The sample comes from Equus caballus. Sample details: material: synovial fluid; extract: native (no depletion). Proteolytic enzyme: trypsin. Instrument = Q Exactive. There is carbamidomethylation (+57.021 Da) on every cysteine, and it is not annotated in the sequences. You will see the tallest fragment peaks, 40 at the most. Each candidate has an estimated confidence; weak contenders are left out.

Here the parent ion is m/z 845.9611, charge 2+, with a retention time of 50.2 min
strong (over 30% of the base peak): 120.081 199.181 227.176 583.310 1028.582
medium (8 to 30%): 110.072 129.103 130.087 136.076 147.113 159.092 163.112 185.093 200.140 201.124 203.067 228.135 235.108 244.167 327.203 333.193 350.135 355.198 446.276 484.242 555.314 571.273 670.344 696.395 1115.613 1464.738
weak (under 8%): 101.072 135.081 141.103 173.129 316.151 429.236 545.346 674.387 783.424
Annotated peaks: 199.181 a2 | 120.081 imm. F | 583.310 internal PSGLEV | 1028.582 y9 | 227.176 b2 | 484.242 internal PSGLE | 159.092 imm. W | 333.193 y2 | 129.103 y1-H2O | 350.135 internal SDF | 147.113 y1 | 235.108 internal FS | 446.276 y3 | 203.067 internal SD | 355.198 internal PSGL | 201.124 internal IS | 1115.613 y10 | 130.087 y1-NH3 | 1464.738 y13 | 185.093 internal SP | 316.151 internal ISD | 429.236 b4 | 545.346 y4 | 674.387 y5 | 173.129 internal IS-CO
Sequences that fit:
- LISDFSPSGLEVIWK (confidence 99%)
Chemical formula: C80H123N17O23 | Calculated monoisotopic mass: 1689.8978 Da | Precursor error: +5.8 ppm | Intensity explained: 74% | Bonds covered: 9 of 14 | Residues whose order the peaks leave open: S3-D4, P7-L10